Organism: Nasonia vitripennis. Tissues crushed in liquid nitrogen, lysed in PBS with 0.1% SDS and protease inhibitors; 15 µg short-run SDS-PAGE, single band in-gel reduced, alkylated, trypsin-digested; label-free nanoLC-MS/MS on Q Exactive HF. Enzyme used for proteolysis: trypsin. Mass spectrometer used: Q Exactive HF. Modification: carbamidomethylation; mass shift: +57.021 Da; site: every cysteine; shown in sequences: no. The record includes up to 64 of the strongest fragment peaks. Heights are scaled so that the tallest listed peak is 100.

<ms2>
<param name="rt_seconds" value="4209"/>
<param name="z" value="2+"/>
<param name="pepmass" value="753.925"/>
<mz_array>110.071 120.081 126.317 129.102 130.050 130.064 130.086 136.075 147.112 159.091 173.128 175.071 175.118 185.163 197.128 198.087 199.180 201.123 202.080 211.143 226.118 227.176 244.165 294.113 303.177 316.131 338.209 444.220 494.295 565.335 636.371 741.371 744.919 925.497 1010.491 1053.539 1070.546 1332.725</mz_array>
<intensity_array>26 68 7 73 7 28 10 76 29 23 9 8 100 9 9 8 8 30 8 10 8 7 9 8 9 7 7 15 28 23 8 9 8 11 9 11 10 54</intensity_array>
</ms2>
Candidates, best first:
* [Gln->pyro-Glu]-QLLVGAAIGTRPGDR, 0.90
Monoisotopic mass: 1505.8314 Da; Explained intensity: 35%; Backbone bonds with an ion: 6 of 14; From protein: Inosine-5'-monophosphate dehydrogenase (A0A7M7T9R4); Order not fixed by the main ion series: Q1-L3, V4-G5, I8-R11, P12-D14
Annotated peaks:
175.118: y1+
197.128: a2+
338.209: b3+
444.220: y4+
494.295: b5+
565.335: b6+
636.371: b7+
741.371: y7-NH3+
744.919: precursor-H2O++
1053.539: y11-NH3+
1332.725: b14+